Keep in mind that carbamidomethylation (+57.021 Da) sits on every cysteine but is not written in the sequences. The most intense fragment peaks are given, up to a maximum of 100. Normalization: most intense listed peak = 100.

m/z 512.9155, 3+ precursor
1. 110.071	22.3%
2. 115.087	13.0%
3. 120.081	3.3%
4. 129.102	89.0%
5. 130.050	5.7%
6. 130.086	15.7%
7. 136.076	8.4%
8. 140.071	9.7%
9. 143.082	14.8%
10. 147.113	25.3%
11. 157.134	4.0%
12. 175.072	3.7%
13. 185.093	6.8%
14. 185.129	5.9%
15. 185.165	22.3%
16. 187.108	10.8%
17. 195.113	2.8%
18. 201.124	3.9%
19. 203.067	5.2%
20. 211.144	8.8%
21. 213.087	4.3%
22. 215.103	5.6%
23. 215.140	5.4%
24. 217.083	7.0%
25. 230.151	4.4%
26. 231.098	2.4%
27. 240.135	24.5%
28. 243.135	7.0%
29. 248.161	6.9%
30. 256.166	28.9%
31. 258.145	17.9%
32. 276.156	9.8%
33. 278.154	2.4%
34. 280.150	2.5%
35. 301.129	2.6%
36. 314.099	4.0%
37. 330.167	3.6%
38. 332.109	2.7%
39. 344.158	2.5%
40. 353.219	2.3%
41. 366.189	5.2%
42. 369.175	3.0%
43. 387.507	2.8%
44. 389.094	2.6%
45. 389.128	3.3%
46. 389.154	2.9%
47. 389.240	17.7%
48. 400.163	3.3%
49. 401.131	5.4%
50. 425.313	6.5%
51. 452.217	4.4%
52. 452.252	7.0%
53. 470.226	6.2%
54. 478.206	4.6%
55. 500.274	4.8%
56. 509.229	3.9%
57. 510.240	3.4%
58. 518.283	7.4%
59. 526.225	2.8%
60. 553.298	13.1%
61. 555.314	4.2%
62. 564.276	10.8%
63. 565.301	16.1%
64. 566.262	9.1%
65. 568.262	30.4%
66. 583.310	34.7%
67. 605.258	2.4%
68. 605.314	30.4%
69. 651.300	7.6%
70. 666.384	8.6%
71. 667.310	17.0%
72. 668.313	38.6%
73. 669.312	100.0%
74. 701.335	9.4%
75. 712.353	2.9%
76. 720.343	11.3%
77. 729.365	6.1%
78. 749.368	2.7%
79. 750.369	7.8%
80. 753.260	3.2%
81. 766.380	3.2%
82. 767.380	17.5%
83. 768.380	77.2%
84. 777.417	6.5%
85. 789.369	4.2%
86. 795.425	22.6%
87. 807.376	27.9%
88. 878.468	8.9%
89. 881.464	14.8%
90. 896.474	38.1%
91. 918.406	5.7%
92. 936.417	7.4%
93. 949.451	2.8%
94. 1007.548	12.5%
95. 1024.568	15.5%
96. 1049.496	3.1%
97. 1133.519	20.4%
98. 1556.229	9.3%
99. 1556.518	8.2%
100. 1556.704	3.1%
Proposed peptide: ETEKIESDSELEK
Confidence: firm, 99%
Chemical formula: C63H105N15O29
Calculated monoisotopic mass: 1535.7203 Da
Precursor error: +2.9 ppm
Matched intensity: 28%
Backbone bonds with an ion: 10 of 12
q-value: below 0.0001
Source protein: 5'-nucleotidase, C-terminal domain protein (Modular protein) (FUT82_02800, A0A0B7GW18)
Measured neutral mass: 1535.725 Da
Order not fixed by the main ion series: E1-T2, E3-K4
Assigned peaks: y(1)-H2O = 129.102; y(1)-NH3 = 130.086; y(1) = 147.113; b(2)-H2O = 213.087; b(2) = 231.098; y(2)-H2O = 258.145; y(2) = 276.156; int ESD-H2O = 314.099; int IES = 330.167; int ESD = 332.109; y(3) = 389.240; b(4)-H2O = 470.226; y(4)-H2O = 500.274; y(4) = 518.283; b(5)-H2O = 583.310; y(5) = 605.314; b(6)-H2O = 712.353; y(6) = 720.343; y(7)-H2O = 789.369; y(7) = 807.376; y(8)-H2O = 918.406; y(8) = 936.417; y(9) = 1049.496
Likely interfering peptide: KTEITGFTK [z=2] - b(2) = 230.151; y(2) = 248.161; y(4) = 452.252; y(5) = 553.298; y(6) = 666.384; b(7) = 777.417; y(7) = 795.425; b(8) = 878.468; y(8) = 896.474

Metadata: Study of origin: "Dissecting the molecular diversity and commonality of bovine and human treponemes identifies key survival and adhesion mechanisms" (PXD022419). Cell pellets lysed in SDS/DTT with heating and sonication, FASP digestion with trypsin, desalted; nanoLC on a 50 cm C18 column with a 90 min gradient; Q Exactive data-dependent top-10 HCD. The sample: organism: Treponema phagedenis; material: cell pellet. Proteins were proteolysed with trypsin. For these measurements the instrument was Q Exactive.